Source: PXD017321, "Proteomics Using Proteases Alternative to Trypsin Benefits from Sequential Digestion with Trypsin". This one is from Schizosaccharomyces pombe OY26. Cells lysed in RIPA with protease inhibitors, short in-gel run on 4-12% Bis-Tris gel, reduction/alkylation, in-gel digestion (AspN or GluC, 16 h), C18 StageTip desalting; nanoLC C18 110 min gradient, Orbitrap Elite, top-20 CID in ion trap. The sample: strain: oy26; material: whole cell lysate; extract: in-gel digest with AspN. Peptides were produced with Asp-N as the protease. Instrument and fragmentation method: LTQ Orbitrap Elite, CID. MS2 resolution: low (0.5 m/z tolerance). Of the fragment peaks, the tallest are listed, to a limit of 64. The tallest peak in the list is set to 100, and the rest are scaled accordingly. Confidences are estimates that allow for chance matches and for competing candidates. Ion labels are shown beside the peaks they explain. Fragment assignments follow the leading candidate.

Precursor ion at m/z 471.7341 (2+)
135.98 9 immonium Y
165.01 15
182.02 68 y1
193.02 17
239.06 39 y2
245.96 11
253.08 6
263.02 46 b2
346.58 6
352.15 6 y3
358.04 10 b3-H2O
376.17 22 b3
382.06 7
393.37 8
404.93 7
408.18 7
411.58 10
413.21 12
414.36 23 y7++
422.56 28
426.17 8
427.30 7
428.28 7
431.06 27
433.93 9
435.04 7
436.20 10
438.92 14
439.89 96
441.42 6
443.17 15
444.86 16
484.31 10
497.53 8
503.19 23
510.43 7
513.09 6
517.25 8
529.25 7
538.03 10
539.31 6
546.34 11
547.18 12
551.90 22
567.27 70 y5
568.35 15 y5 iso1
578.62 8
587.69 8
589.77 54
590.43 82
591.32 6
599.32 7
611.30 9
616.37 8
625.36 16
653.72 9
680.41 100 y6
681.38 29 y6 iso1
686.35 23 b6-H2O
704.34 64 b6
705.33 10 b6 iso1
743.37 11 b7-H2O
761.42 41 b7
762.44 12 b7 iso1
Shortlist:
#1 DM[Oxidation]LKSLGY (very high)
PTMs: oxidation on M2 | Error: +0.9 ppm | Intensity explained: 46% | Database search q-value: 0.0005 | Protein: Small ribosomal subunit protein eS17A (rps1701, O42984) | Protein positions: 104-111 | Observed mass: 941.454 Da | Order not fixed by the main ion series: K4-S5